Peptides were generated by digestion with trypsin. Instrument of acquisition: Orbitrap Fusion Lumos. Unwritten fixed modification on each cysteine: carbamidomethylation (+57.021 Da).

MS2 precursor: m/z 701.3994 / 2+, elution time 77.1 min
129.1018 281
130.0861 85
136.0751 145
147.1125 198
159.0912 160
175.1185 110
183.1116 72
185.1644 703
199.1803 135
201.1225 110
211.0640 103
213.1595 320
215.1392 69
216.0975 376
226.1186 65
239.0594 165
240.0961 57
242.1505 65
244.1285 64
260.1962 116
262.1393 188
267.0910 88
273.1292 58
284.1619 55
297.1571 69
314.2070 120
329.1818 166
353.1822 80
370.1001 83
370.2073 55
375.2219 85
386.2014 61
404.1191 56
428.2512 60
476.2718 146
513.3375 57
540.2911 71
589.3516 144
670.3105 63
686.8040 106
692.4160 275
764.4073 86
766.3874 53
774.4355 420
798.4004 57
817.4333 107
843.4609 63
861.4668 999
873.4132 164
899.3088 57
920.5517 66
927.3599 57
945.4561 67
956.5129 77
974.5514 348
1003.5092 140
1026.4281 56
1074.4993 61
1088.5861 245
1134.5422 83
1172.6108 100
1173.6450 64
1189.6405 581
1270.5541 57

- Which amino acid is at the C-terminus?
  K, that is, lysine.

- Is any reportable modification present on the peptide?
  None to report.

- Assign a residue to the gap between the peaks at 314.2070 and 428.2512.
  Spacing 114.0442 -> asparagine (N), residue mass 114.0429.

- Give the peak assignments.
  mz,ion
147.1125,y1 +K
260.1962,y2 +L
476.2718,y4 +SE
589.3516,y5 +L
774.4355,y7 +GQ
861.4668,y8 +S
974.5514,y9 +L
1088.5861,y10 +N
1189.6405,y11 +T
213.1595,b2 +LV
314.2070,b3 +T
428.2512,b4 +N
129.1018,y1-18
130.0861,y1-17
843.4609,y8-18
1172.6108,y11-17
185.1644,a2
183.1116,internal VT-18
201.1225,internal VT
216.0975,internal TN
242.1505,internal QL
329.1818,internal TNL
386.2014,internal LSGQ

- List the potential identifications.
  LVTNLSGQLSELK
Chance of being right: 99%
Alternatives: none close